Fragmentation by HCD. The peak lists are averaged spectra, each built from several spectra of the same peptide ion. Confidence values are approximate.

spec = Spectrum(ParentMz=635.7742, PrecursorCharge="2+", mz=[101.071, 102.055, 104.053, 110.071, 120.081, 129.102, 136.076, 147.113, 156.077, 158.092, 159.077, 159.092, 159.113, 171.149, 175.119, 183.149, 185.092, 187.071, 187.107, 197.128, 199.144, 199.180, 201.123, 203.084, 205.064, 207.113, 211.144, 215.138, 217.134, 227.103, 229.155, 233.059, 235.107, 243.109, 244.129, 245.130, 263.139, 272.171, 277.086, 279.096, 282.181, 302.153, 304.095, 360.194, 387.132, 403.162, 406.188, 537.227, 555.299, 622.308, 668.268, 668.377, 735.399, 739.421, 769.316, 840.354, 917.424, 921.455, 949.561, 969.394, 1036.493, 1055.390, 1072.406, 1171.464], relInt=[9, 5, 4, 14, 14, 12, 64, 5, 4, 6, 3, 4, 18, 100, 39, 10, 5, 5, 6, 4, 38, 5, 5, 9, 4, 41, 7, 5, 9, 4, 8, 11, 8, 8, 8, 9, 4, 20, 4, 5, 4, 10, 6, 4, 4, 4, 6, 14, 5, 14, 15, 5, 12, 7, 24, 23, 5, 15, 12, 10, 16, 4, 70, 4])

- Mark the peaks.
  Imm-E (102.055), Imm-M (104.053), y1-NH3 (158.092), a2 (171.149), y1 (175.119), b2 (199.144), internal VC (203.084), internal CE-CO (205.064), internal CE (233.059), b3 (302.153), internal CEA (304.095), internal VCEA (403.162), y3 (406.188), y4 (537.227), y5 (668.268), y6 (769.316), y7 (840.354), y8 (969.394), y9 (1072.406), y10 (1171.464)

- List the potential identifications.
  VVCEATMMC[+57.0215]AR
ID confidence: 0.99

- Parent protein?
  3-hydroxyacyl-[acyl-carrier-protein] dehydratase FabZ (fabZ, P0A6Q6), residues 137 to 147.

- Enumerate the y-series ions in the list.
  y1, y3, y4, y5, y6, y7, y8, y9 and y10.

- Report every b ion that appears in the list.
  b2 and b3.